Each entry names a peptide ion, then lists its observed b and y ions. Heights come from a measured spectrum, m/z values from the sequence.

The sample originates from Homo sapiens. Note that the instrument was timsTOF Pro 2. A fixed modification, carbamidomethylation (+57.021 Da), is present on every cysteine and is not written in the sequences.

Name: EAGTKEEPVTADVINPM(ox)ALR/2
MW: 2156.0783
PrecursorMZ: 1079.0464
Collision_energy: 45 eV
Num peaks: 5
487.251 100 b5
717.371 84 y6
745.336 98 b7
941.457 56 b9
1044.551 74 y9

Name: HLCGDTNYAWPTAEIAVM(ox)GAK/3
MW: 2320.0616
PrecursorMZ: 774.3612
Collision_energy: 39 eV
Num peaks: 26
251.150 54 b2
275.171 15 y3
342.642 30 b6²⁺
411.181 34 b3
422.207 25 y4
468.202 25 b4
481.195 50 b8²⁺
516.714 63 b9²⁺
521.275 12 y5
552.292 66 y11²⁺
583.229 38 b5
592.312 25 y6
609.753 41 b10²⁺
645.332 53 y12²⁺
684.277 29 b6
705.396 28 y7
798.320 60 b7
834.439 19 y8
865.386 25 b15²⁺
905.476 35 y9
961.383 45 b8
1006.524 32 y10
1032.420 100 b9
1103.577 43 y11
1218.500 20 b10
1289.656 31 y12

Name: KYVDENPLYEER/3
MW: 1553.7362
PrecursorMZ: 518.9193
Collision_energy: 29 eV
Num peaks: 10
304.162 55 y2
403.706 49 y6²⁺
433.204 34 y3
506.261 60 b4
596.267 100 y4
635.304 90 b5
709.352 30 y5
749.346 62 b6
806.404 36 y6
920.447 34 y7

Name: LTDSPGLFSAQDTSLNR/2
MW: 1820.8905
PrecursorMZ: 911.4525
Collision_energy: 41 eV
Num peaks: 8
489.278 61 y4
590.326 72 y5
684.356 63 b7
705.353 100 y6
833.411 77 y7
904.448 68 y8
991.480 70 y9
1138.549 75 y10

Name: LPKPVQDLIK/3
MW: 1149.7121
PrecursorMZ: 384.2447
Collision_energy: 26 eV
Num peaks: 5
436.292 95 b4
488.308 81 y4
616.366 94 y5
715.435 98 y6
812.488 100 y7

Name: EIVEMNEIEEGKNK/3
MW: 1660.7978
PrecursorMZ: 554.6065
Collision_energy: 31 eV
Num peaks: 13
446.272 41 y4
530.767 53 y9²⁺
575.315 31 y5
596.287 47 y10²⁺
660.809 100 y11²⁺
704.357 48 y6
710.343 72 y12²⁺
716.328 27 b6
817.441 51 y7
845.371 21 b7
946.484 33 y8
1060.527 31 y9
1191.567 18 y10

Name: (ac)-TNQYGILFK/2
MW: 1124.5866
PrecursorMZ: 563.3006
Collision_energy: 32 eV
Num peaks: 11
258.108 42 b2
294.181 98 y2
386.167 49 b3
407.265 56 y3
520.349 90 y4
577.371 85 y5
606.252 45 b5
719.336 39 b6
740.434 51 y6
868.493 46 y7
982.536 100 y8

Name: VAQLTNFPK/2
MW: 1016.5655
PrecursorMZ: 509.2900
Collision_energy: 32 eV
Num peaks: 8
244.166 38 y2
391.234 63 y3
505.277 65 y4
606.325 100 y5
627.346 58 b6
719.409 91 y6
847.467 6 y7
918.504 82 y8

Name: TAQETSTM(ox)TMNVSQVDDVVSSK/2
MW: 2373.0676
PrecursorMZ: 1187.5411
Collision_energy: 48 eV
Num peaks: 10
301.151 93 b3
321.177 100 y3
420.245 98 y4
519.314 70 y5
634.341 81 y6
719.321 56 b7
749.368 91 y7
866.356 62 b8
1063.527 72 y10
1398.588 31 b13